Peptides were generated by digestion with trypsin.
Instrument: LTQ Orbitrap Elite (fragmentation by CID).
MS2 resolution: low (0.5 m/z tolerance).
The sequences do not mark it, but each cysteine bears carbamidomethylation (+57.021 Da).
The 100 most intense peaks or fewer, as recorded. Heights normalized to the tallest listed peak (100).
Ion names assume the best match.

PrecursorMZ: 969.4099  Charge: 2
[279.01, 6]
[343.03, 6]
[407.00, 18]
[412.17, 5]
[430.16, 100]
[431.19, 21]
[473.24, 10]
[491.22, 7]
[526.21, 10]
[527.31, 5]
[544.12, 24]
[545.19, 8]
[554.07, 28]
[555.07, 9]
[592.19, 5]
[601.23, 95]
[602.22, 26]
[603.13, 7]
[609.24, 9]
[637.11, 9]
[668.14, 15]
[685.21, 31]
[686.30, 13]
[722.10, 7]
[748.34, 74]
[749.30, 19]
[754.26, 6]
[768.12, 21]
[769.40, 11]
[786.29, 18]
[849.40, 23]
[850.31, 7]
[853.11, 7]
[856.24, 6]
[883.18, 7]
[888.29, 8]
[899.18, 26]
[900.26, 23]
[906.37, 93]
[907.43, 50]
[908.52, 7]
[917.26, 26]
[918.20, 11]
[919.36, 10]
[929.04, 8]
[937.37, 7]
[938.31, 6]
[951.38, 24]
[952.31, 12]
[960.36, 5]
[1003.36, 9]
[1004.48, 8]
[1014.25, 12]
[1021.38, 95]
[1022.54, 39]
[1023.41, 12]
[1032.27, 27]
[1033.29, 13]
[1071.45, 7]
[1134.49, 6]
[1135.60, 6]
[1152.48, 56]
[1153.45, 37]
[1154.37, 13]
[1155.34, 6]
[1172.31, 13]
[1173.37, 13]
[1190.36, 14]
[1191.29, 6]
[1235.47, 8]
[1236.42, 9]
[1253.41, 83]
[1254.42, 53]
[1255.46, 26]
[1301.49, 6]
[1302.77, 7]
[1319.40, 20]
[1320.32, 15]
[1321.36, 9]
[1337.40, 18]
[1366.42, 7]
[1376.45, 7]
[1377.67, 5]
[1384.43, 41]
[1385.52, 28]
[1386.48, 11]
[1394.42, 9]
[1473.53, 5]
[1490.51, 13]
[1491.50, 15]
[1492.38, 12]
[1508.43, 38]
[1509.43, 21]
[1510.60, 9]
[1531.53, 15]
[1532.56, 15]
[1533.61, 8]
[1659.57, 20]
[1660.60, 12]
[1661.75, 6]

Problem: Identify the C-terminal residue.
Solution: Arginine [R].

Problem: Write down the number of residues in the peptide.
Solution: Residues: 17.

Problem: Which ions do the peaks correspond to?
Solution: 430.16 y4, 544.12 y5 +N, 601.23 y6 +G, 748.34 y7 +F, 849.40 y8 +T, 906.37 y9 +G, 1021.38 y10 +D, 1152.48 y11 +M, 1253.41 y12 +T, 1384.43 y13 +M, 1531.53 y14 +F, 279.01 b2 +MM[Oxidation], 407.00 b3 +Q, 554.07 b4 +F, 685.21 b5 +M, 786.29 b6 +T, 917.26 b7 +M, 1032.27 b8 +D, 1190.36 b10 +GT, 1337.40 b11 +F, 1394.42 b12 +G, 1508.43 b13 +N, 412.17 y4-H2O, 888.29 y9-H2O, 1003.36 y10-H2O, 1134.49 y11-H2O, 1235.47 y12-H2O, 1236.42 y12-NH3, 668.14 b5-NH3, 768.12 b6-H2O, 899.18 b7-H2O, 1014.25 b8-H2O, 1172.31 b10-H2O, 1173.37 b10-NH3, 1319.40 b11-H2O, 1376.45 b12-H2O, 1490.51 b13-H2O, 1491.50 b13-NH3, 526.21 y5-H2O or a4, 1659.57 y15 or b15-NH3, 960.36 p-H2O^2, 431.19 y4 iso1, 545.19 y5 iso1, 555.07 b4 iso1, 602.22 y6 iso1, 686.30 b5 iso1, 749.30 y7 iso1, 850.31 y8 iso1, 907.43 y9 iso1, 918.20 b7 iso1, 1022.54 y10 iso1, 1033.29 b8 iso1, 1153.45 y11 iso1, 1191.29 b10 iso1, 1254.42 y12 iso1, 1320.32 b11-H2O iso1, 1385.52 y13 iso1, 1492.38 b13-NH3 iso1, 1509.43 b13 iso1, 1532.56 y14 iso1

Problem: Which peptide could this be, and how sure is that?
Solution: MM[Oxidation]QFMTMDGTFGNPASR (prob. 95%)

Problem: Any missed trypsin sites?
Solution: Zero missed sites.

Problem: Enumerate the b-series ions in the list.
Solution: b2, b3, b4, b5, b6, b7, b8, b10, b11, b12 and b13.